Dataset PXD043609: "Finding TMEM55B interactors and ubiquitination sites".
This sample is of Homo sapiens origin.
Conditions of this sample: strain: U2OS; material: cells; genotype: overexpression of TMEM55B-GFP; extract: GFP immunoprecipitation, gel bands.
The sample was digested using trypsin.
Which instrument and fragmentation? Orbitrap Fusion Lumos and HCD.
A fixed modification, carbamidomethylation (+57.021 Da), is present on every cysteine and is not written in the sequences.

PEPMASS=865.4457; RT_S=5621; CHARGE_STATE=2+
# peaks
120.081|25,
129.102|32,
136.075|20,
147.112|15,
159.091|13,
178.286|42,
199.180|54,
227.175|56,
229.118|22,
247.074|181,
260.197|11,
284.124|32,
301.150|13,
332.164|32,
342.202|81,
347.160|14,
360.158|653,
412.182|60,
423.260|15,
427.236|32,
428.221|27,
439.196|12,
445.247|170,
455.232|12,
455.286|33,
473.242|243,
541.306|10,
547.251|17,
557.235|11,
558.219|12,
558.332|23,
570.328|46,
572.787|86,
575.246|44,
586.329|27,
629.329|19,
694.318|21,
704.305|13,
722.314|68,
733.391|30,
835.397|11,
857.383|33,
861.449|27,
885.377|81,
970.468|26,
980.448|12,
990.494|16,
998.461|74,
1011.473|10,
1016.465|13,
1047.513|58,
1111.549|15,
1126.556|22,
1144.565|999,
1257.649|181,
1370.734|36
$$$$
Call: MDLIIPGEQYFYLK - high, 99%
Elemental formula: C83H124N16O22S
Theoretical neutral mass: 1728.8797 Da
Matched intensity: 87%
Protein: Pleckstrin homology domain-containing family A member 8 (PLEKHA8, Q96JA3)
Precursor neutral mass: 1728.877 Da
Order not fixed by the main ion series: M1-D2
Assignments: 120.081 is F immonium | 129.102 is y1-H2O | 136.075 is Y immonium | 147.112 is y1 | 199.180 is internal-LI-CO | 227.175 is internal-LI | 229.118 is internal-DL | 247.074 is b2 | 260.197 is y2 | 284.124 is internal-PGE | 332.164 is a3 | 342.202 is internal-DLI | 360.158 is b3 | 412.182 is internal-PGEQ | 423.260 is y3 | 439.196 is internal-QYF | 445.247 is a4 | 455.232 is b4-H2O | 455.286 is internal-DLII | 473.242 is b4 | 558.332 is a5 | 570.328 is y4 | 572.787 is y9 2+ | 575.246 is internal-PGEQY | 586.329 is b5 | 629.329 is y10 2+ | 722.314 is internal-PGEQYF | 733.391 is y5 | 861.449 is y6 | 990.494 is y7 | 1047.513 is y8 | 1126.556 is y9-H2O | 1144.565 is y9 | 1257.649 is y10 | 1370.734 is y11